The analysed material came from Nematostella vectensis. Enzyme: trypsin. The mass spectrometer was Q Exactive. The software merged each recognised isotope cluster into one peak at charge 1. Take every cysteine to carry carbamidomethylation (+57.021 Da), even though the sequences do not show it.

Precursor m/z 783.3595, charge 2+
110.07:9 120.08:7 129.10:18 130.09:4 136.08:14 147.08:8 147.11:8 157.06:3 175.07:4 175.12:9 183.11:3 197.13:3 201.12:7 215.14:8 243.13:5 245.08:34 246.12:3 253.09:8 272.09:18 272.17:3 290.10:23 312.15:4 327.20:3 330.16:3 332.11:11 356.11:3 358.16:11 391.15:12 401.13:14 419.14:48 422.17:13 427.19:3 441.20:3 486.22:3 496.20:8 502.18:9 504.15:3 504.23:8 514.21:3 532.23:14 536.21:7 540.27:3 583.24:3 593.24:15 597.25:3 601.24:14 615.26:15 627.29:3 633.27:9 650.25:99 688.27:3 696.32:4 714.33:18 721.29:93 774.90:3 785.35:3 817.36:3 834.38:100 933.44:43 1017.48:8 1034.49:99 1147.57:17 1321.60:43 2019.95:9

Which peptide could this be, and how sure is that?
SSDEITVLAGGNCDK 99%

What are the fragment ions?
147.11 y1
422.17 y3
536.21 y4
593.24 y5
650.25 y6
721.29 y7
834.38 y8
933.44 y9
1034.49 y10
1147.57 y11
175.07 b2
290.10 b3
419.14 b4
532.23 b5
633.27 b6
129.10 y1-H2O
130.09 y1-NH3
817.36 y8-NH3
157.06 b2-H2O
272.09 b3-H2O
401.13 b4-H2O
514.21 b5-H2O
615.26 b6-H2O
714.33 b7-H2O
147.08 a2
391.15 a4
504.23 a5
183.11 internal TV-H2O
197.13 internal IT-H2O
201.12 internal TV
215.14 internal IT
243.13 internal EI
245.08 internal DE
332.11 internal SDE
358.16 internal DEI